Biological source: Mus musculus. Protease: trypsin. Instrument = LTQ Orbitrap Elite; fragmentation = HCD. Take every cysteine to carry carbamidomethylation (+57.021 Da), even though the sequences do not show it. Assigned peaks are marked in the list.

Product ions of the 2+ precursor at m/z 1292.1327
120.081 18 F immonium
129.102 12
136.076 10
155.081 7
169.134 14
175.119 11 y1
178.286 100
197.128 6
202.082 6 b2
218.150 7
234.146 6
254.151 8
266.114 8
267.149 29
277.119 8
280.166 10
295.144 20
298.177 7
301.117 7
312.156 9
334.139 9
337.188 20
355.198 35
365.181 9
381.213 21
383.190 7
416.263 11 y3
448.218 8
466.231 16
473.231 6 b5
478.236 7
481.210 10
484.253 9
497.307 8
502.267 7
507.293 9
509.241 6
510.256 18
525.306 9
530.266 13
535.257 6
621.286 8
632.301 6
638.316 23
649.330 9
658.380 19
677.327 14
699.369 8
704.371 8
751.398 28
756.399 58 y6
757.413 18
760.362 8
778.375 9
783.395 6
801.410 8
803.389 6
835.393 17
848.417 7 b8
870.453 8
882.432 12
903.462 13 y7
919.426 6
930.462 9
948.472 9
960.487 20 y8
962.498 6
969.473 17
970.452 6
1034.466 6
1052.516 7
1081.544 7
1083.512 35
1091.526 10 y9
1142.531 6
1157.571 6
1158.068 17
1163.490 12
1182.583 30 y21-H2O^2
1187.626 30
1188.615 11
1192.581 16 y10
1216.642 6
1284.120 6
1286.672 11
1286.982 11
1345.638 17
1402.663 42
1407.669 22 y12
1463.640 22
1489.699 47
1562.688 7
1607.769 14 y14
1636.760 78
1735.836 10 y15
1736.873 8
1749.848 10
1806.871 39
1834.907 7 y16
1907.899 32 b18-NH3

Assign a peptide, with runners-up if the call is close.
#1 NSSLAEFVQSLSQTMGFPQDQIR [very high, 99%]

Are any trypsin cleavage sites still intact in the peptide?
The peptide contains none.

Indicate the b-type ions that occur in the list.
b2, b5 and b8.

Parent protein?
Ubiquitin carboxyl-terminal hydrolase 7 (Usp7, Q6A4J8), residues 600 to 622.

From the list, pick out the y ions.
y1, y3, y6, y7, y8, y9, y10, y12, y14, y15 and y16.